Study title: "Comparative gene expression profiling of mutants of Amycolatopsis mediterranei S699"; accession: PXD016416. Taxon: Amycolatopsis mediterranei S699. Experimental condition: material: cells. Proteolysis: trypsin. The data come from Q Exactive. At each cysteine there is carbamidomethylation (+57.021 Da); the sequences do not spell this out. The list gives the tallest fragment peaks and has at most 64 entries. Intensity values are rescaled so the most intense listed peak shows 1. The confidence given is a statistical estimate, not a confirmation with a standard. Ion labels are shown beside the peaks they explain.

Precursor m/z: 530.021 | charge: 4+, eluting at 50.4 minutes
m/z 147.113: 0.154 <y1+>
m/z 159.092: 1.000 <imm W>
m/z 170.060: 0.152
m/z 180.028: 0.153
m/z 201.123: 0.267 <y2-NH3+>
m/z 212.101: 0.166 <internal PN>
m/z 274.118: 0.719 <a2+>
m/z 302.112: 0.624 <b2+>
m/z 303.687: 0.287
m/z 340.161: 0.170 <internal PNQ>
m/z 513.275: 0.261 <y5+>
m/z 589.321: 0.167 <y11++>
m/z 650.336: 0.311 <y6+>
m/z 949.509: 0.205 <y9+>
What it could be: {"DWWPNQLDLSVLHAHSAK": "90%"}
PTMs: none | Elemental formula: C97H141N27O27 | Calculated mass: 2116.0490 Da | Bond coverage: 6 of 17 | Protein match: Catalase-peroxidase (katG, A0A9R0NXZ1) | Protein positions: 57-74 | Order not fixed by the main ion series: D1-W2, W3-L7, D8-L9, S10-L12, A14-A17